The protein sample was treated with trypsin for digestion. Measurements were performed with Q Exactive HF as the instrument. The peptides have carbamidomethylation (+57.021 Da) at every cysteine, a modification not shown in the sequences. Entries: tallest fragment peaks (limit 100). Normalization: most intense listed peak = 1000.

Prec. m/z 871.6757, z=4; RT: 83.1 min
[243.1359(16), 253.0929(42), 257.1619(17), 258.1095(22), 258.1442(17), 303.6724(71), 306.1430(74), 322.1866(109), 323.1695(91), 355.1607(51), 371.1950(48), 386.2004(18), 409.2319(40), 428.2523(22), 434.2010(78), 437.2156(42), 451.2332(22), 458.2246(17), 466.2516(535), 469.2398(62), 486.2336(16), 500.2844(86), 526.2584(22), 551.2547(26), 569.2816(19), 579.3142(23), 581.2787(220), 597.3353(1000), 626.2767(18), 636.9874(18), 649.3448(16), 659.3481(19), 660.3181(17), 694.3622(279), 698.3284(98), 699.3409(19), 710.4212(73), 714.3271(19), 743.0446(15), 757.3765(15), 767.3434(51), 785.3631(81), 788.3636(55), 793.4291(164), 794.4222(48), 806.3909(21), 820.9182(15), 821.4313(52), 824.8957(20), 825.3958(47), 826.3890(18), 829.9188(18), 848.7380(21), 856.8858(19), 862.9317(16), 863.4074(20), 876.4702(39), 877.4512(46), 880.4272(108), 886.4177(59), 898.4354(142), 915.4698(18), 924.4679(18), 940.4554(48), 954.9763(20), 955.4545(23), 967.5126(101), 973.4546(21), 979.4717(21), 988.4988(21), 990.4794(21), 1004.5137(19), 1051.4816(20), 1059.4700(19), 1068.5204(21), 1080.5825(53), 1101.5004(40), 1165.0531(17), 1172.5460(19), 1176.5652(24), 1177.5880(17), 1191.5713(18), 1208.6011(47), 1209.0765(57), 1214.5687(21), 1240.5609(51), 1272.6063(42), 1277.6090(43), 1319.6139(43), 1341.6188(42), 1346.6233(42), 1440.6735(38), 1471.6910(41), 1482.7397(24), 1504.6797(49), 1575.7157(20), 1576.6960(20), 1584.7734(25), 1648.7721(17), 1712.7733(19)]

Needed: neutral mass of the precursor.
Take the m/z, subtract 1.00728, multiply what remains by 4, and you get 3482.674 Da.

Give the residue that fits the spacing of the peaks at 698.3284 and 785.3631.
A gap of 87.0347 fits serine (S), residue mass 87.0320.

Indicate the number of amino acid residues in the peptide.
Length: 31 residues.

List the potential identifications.
ALHDNFSIKEGLMTTIHAYTGDQM[Oxidation]VLDGPHR (0.99)

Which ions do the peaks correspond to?
253.0929 internal-HD
258.1442 internal-KE
322.1866 b3
409.2319 y3
428.2523 internal-IKEG
437.2156 b4
466.2516 y4
526.2584 y9-NH3(2+)
551.2547 b5
569.2816 b10-H2O(2+)
581.2787 y5
636.9874 b17(3+)
694.3622 y6
698.3284 b6
767.3434 b7-H2O
785.3631 b7
788.3636 y14(2+)
793.4291 y7
820.9182 b15-H2O(2+)
824.8957 y15-CH4SO(2+)
829.9188 b15(2+)
848.7380 b23(3+)
856.8858 y15(2+)
876.4702 y8-CH4SO
877.4512 b16-H2O(2+)
880.4272 b8-H2O
898.4354 b8
940.4554 y8
954.9763 b17(2+)
955.4545 y17-NH3(2+)
1051.4816 y9-NH3
1068.5204 y9
1165.0531 y21(2+)
1176.5652 y11-CH4SO
1240.5609 y11
1272.6063 b23(2+)
1341.6188 y12
1440.6735 y13-CH4SO
1504.6797 y13
1575.7157 y14
1648.7721 y15-CH4SO
1712.7733 y15
Probable co-eluting peptide: SFAQPQESTTLESQLEQLPPQQK [z=3] - b3 306.1430, b4 434.2010, y4 500.2844, y5 597.3353, y6 710.4212, y8 967.5126, b12 1319.6139